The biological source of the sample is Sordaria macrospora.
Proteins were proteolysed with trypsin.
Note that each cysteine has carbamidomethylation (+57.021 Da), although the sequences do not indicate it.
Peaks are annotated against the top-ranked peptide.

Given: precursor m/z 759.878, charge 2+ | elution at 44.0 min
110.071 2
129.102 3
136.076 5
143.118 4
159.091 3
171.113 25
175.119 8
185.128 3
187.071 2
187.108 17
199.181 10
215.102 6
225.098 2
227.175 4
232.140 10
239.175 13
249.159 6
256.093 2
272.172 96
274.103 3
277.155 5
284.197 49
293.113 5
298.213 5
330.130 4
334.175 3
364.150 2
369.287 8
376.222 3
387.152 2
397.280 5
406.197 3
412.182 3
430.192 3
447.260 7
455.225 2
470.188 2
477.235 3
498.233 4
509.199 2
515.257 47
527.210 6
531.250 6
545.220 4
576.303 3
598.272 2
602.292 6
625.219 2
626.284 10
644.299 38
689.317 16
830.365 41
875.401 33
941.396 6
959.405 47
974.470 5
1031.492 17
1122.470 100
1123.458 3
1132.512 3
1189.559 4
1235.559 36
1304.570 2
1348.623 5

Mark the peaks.
mz,ion
175.12,y1 +R
232.14,y2 +G
515.26,y5 +PGE
644.30,y6 +E
830.37,y8 +AD
959.41,y9 +E
1122.47,y10 +Y
1235.56,y11 +I
171.11,b2 +VA
284.20,b3 +I
397.28,b4 +I
498.23,y5-NH3
626.28,y6-H2O
941.40,y9-H2O
143.12,a2
369.29,a4
185.13,internal-AI
187.07,internal-AD
199.18,internal-II-CO
227.18,internal-II
249.16,internal-IY-CO
277.16,internal-IY
293.11,internal-YE
298.21,internal-AII
364.15,internal-YEA
406.20,internal-IYE
477.24,internal-IYEA
136.08,Imm-Y

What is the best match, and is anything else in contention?
VAIIYEADEPGEGR, confident

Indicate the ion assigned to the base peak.
m/z: 1122.470 | Ion: y10 | Description: the last 10 residues (YEADEPGEGR), charge 1+

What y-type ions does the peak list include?
y1, y2, y5, y6, y8, y9, y10 and y11.

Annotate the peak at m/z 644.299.
The m/z 644.299 peak is y6, meaning the last 6 residues (EPGEGR), charge 1+.